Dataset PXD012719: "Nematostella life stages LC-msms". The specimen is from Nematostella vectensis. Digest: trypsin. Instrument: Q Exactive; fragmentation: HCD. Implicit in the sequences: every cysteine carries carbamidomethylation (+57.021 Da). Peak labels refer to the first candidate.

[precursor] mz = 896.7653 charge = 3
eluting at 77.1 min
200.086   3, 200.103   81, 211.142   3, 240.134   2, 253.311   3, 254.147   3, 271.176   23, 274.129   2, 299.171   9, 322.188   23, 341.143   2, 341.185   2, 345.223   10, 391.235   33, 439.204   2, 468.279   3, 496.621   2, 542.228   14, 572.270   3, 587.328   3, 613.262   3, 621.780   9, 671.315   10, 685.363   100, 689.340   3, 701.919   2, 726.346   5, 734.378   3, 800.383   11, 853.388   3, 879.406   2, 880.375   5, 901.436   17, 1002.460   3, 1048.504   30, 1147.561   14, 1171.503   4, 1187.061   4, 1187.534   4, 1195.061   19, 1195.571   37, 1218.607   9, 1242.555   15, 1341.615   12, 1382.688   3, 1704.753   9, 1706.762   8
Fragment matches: 345.223 (y3) | 685.363 (y6) | 800.383 (y7) | 901.436 (y8) | 1048.504 (y9) | 1218.607 (y11) | 200.103 (b3) | 299.171 (b4) | 1147.561 (b11) | 1002.460 (b18(2+)) | 271.176 (a4) | 211.142 (int(PL)) | 341.143 (int(DPQ)) | 468.279 (int(PLEK)) | 734.378 (int(PLEKHE))
Proposed sequence: GAAVPLEKHEN(+0.98)CYAVFTDPQDVAR - 60% / GAAVPLEKHENCYAVFTDPQDVAR via the M+1 peak - 20%
Either deamidation, or the instrument picked a heavier isotope.